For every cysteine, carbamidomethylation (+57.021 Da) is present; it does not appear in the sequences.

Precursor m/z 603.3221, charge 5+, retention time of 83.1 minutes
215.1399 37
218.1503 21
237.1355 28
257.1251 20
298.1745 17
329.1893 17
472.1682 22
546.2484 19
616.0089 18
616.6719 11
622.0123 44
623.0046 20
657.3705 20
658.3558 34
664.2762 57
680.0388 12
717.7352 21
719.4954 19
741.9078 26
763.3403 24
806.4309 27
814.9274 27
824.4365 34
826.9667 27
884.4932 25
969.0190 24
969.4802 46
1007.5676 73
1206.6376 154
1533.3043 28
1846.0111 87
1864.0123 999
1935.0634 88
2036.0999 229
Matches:
- MFQQEVTITAPNGLHTRPAAQFVKEAK	0.90
Mods: none
Molecular formula: C134H214N38O39S
Backbone bonds with an ion: 8 of 26
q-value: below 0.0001
Stretches of unproven order: M1-E5, T7-I8, P11-N12, G13-L14, H15-E25, A26-K27
Identified fragments: 218.1503 [y2]; 741.9078 [y13++]; 826.9667 [y15++]; 1864.0123 [y17]; 622.0123 [y17+++]; 1935.0634 [y18]; 2036.0999 [y19]; 664.2762 [b5]; 763.3403 [b6]; 1846.0111 [y17-H2O]; 215.1399 [internal TI]; 257.1251 [internal QQ]

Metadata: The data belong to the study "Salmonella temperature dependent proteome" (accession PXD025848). Species of origin: Salmonella enterica subsp. enterica serovar Typhimurium str. 14028S. The digest was prepared with trypsin. The instrument used was Q Exactive.